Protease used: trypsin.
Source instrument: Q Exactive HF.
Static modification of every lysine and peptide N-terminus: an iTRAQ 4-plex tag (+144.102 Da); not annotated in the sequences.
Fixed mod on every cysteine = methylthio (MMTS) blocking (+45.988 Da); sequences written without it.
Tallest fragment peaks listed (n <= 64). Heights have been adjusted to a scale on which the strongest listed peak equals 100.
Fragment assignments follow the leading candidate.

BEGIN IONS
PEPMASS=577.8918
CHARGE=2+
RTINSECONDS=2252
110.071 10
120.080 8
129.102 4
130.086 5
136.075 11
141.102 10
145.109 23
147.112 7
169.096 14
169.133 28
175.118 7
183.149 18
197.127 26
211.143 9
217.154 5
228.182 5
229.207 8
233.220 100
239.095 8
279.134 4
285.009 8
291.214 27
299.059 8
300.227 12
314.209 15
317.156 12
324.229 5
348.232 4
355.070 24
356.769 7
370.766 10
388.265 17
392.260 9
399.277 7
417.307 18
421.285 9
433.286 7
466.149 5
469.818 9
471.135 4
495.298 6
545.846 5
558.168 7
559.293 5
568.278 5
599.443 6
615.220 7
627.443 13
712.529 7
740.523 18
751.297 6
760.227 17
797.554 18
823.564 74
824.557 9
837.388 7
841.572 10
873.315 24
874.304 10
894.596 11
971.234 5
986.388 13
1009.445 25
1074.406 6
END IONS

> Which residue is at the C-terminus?
Valine [V].

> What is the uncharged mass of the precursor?
M = (m/z − 1.00728) × 2 = 1153.769 Da.

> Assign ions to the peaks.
[(145.109, "intact tag"), (217.154, "y(2)"), (314.209, "y(3)"), (324.229, "int PLL"), (370.766, "b(4)++"), (417.307, "b(1)"), (421.285, "b(5)++"), (469.818, "b(6)++"), (599.443, "a(3)"), (627.443, "b(3)"), (712.529, "a(4)"), (740.523, "b(4)"), (823.564, "b(5)-H2O"), (824.557, "b(5)-NH3"), (841.572, "b(5)")]

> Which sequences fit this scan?
KPLLTPVV (95%)

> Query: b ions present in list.
b1, b3, b4, b5 and b6.

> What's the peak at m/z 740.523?
The identity of the m/z 740.523 peak is b(4): the first 4 residues (KPLL), charge 1+.

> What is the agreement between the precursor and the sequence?
+1.1 ppm, based on a calculated m/z of 577.8912.